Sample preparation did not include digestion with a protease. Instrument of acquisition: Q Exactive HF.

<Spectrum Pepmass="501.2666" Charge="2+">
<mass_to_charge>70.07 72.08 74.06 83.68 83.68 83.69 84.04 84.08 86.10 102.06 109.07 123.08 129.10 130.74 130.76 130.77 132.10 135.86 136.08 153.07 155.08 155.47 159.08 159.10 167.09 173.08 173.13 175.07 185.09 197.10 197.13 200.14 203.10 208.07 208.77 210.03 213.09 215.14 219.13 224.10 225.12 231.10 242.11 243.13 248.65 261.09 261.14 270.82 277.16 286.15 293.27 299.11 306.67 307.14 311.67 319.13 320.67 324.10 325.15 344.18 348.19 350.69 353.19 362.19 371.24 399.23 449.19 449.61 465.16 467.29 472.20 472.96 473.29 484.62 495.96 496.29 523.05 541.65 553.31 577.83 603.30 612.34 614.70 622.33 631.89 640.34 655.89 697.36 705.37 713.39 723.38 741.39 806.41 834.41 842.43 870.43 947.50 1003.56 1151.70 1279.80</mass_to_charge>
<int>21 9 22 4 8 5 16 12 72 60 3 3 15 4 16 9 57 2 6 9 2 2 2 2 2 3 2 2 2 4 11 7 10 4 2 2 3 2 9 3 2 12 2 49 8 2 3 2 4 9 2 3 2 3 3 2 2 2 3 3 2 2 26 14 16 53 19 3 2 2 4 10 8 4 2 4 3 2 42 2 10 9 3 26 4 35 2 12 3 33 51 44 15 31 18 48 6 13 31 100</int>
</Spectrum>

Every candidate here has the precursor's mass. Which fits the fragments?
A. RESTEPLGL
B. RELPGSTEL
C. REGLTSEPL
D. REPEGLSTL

Chosen: B (RELPGSTEL).

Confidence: 0.99
Peak identities: y1 = 132.10, y2 = 261.14, y3 = 362.19, y6 = 603.30, b2 = 286.15, b3 = 399.23, b4 = 496.29, b4^2+ = 248.65, b5 = 553.31, b5^2+ = 277.16, b6 = 640.34, b6^2+ = 320.67, b7 = 741.39, b8 = 870.43, y2-H2O = 243.13, y3-H2O = 344.18, b6-H2O = 622.33, b6-H2O^2+ = 311.67, b7-H2O = 723.38, a3 = 371.24, a6 = 612.34, a7 = 713.39, a8 = 842.43, int PG = 155.08, int TE-CO = 203.10, int TE-H2O = 213.09, int PGS-H2O = 224.10, int TE = 231.10, int PGS = 242.11, int PGSTE = 472.20, Imm-P = 70.07, Imm-T = 74.06, Imm-E-H2O = 84.04, Imm-L/I = 86.10, Imm-E = 102.06